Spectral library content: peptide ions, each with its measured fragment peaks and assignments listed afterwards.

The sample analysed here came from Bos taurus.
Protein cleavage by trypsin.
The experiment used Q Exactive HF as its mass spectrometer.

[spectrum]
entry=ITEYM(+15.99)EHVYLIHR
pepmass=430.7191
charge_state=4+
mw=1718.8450
#mz;relative abundance;label
120.081;59;
129.102;86;
130.086;34;
136.076;76;immonium Y
142.123;22;
143.118;21;
147.113;38;
157.134;18;
159.077;30;
159.112;94;
167.081;17;
168.066;26;
173.128;18;
175.119;64;y1
185.092;42;
187.072;21;
187.144;56;a2
203.102;100;
208.953;60;
210.950;22;
213.087;22;
215.139;26;b2
216.122;28;
217.081;17;
231.099;35;
247.107;27;
303.576;23;
312.177;55;y2
320.919;26;
399.701;24;
409.213;17;
425.264;54;y3
466.728;43;
538.345;47;y4
575.308;29;y9-CH4SO^2
607.310;35;y9^2
656.842;52;y10-CH4SO^2
688.840;58;y10^2
701.412;81;y5
800.474;40;y6
Estimated probability: 99%

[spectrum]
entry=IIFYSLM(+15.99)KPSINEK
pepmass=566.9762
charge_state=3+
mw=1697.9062
#mz;relative abundance;label
120.081;71;immonium F
129.102;48;y1-H2O
130.088;11;y1-NH3
136.076;79;immonium Y
147.113;19;y1
173.129;17;
175.119;32;
185.165;49;
193.097;27;
199.180;100;a2
212.975;11;
213.160;16;
227.175;42;b2
245.078;12;
249.123;12;
277.119;11;
283.144;20;FY-CO internal
311.138;11;FY internal
316.114;15;
383.212;11;
549.266;24;
581.809;20;y10^2
587.349;18;
595.365;17;
621.857;36;
622.361;57;
631.343;13;y11-CH4SO^2
655.353;20;
656.365;14;
663.336;19;y11^2
687.368;32;y6
704.876;20;y12-CH4SO^2
736.875;29;y12^2
761.411;11;
815.464;13;y7
818.423;11;
925.976;13;
926.462;14;
962.496;11;y8
969.485;17;
Estimated probability: 99%

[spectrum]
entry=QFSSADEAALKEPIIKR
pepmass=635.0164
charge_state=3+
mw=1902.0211
#mz;relative abundance;label
136.075;26;
147.113;16;
175.119;43;y1
183.149;16;
201.123;23;
231.113;39;
233.165;48;
248.139;23;a2
258.121;13;b2-H2O
261.160;20;
283.141;13;
303.575;22;
397.145;17;
496.215;34;
519.314;55;
521.269;100;
569.871;20;y10^2
621.302;15;
626.433;52;y5
628.311;14;
629.008;50;parent-H2O^3
629.341;74;parent-NH3^3
691.899;27;y12^2
727.420;37;y13^2
752.330;30;
755.469;39;y6
770.937;29;y14^2
814.449;51;y15^2
881.373;44;
883.569;21;y7
889.362;16;b9-H2O
944.478;21;
992.404;17;
1002.456;17;b10-H2O
1009.427;33;
1680.324;13;
Estimated probability: 99%

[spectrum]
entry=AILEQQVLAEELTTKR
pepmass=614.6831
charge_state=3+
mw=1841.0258
#mz;relative abundance;label
129.102;16;
136.075;19;
157.133;100;a2
173.127;15;
175.119;30;y1
185.128;43;b2
185.164;14;
201.123;19;
215.139;18;LT internal
240.095;17;
243.134;15;LE internal
244.165;14;
286.139;18;
298.210;12;b3
303.565;15;
319.151;13;
360.109;11;
368.155;18;
474.261;15;y8^2
510.971;13;
635.850;17;y11-NH3^2
637.291;26;
644.367;12;y11^2
650.366;13;
686.344;15;
699.881;33;y12-NH3^2
700.371;15;
708.394;22;y12^2
718.051;14;
721.402;17;
727.392;25;
747.419;13;
829.453;36;y14^2
843.441;22;
865.437;11;
876.470;26;y7
947.507;40;y8
1016.534;11;
1060.596;49;y9
1287.738;12;y11
Estimated probability: 99%